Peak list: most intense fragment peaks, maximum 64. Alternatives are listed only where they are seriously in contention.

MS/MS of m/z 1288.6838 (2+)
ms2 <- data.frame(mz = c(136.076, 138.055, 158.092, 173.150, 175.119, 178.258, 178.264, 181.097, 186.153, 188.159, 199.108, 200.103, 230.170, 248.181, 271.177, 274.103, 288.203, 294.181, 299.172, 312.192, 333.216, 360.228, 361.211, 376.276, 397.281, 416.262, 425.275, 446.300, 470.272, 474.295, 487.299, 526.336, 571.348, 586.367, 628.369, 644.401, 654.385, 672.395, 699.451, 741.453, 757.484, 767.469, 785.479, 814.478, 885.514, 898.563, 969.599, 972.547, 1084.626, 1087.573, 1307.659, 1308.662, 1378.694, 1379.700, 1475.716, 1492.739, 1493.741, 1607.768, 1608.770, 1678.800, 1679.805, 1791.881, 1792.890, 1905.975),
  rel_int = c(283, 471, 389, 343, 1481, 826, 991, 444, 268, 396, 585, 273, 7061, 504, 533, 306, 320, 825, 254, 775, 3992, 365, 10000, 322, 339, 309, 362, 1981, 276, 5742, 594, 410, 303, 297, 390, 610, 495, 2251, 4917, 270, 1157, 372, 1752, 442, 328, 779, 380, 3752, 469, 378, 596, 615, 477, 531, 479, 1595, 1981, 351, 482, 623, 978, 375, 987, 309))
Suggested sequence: [TMT6plex]-MLPTIIADNAGYDSADLVAQLR
Certainty: 99%
Other possibilities: none in contention
Chemical formula: C110[13C]4H187N28[15N]O36S; Calculated mass: 2575.3519 Da; Backbone bonds with an ion: 20 of 21; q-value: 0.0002; Protein's organism: Cricetulus griseus; Measured neutral mass: 2575.353 Da; Stretches of unproven order: G11-Y12
Peak labels:
175.12	y1+
288.20	y2+
416.26	y3+
487.30	y4+
586.37	y5+
699.45	y6+
814.48	y7+
885.51	y8+
972.55	y9+
1087.57	y10+
1307.66	y12+
1378.69	y13+
1492.74	y14+
1607.77	y15+
1678.80	y16+
1791.88	y17+
361.21	b1+
474.30	b2+
571.35	b3+
672.40	b4+
785.48	b5+
898.56	b6+
969.60	b7+
1084.63	b8+
158.09	y1-NH3+
271.18	y2-NH3+
470.27	y4-NH3+
1475.72	y14-NH3+
654.39	b4-H2O+
767.47	b5-H2O+
333.22	a1+
446.30	a2+
644.40	a4+
757.48	a5+
181.10	int PT-H2O
199.11	int PT
200.10	int AQ
274.10	int DSA
294.18	int LPT-H2O
299.17	int VAQ
312.19	int LPT
425.28	int LPTI
136.08	imm(Y)
230.17	intact tag
1308.66	y12+ 13C
1379.70	y13+ 13C
1493.74	y14+ 13C
1608.77	y15+ 13C
1679.81	y16+ 13C

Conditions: Sample from Cricetulus griseus. Recorded for this sample: tmt channels: CHO-K1-IgG cells, CHL-YN-IgG cells, lung tissue (triplicates); fraction: 12. The proteins had been digested by trypsin. Instrument: Orbitrap Fusion Lumos; fragmentation: HCD.